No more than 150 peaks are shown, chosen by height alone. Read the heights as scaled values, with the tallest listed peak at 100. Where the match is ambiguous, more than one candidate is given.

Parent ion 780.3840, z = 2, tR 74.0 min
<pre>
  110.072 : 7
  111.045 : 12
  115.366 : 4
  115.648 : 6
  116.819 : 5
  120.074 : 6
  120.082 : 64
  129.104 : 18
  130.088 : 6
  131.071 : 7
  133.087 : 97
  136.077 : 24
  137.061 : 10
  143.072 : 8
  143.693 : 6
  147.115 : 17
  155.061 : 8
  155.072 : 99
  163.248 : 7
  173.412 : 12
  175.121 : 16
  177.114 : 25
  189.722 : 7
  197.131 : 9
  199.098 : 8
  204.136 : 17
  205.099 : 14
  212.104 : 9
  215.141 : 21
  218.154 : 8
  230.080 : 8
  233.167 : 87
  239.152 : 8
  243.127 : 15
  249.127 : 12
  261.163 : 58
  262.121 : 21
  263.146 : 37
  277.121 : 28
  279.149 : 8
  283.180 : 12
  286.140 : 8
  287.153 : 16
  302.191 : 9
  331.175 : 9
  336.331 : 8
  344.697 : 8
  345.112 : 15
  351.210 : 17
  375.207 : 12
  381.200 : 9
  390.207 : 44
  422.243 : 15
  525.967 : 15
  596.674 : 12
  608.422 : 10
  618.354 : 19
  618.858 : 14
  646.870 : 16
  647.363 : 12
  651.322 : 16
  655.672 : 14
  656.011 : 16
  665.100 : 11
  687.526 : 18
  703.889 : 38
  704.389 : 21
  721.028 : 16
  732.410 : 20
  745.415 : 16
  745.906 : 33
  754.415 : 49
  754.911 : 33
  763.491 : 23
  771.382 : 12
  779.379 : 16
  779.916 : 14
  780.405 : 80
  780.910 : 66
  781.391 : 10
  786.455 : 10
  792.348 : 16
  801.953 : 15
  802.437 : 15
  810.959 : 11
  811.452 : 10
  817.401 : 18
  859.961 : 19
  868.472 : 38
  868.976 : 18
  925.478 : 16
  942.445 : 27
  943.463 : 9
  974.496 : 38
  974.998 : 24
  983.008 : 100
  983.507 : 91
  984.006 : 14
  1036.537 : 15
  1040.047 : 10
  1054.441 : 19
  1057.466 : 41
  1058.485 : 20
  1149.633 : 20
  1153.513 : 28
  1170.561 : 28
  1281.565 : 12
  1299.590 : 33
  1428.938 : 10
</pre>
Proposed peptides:
- IFEIDYQNDAFGK	99%
Modifications: none; Formula: C72H102N16O23; Calculated monoisotopic mass: 1558.7304 Da; Order not fixed by the main ion series: I1-F2, Y6-Q7, N8-D9
Fragment ions: a2 at 233.167; imm F at 120.082; b2 at 261.163; b3 at 390.207; y9 at 1057.466; y11 at 1299.590; y10 at 1170.561; y10-NH3 at 1153.513; y8 at 942.445; imm Y at 136.077; y1-H2O at 129.104; y2 at 204.136; y3 at 351.210; y1 at 147.115; y6 at 651.322; y4 at 422.243; parent-H2O²⁺ at 771.382; y11-H2O at 1281.565; y1-NH3 at 130.088

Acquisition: Peptides were generated by digestion with trypsin. Acquisition details: instrument Orbitrap Fusion, fragmentation HCD.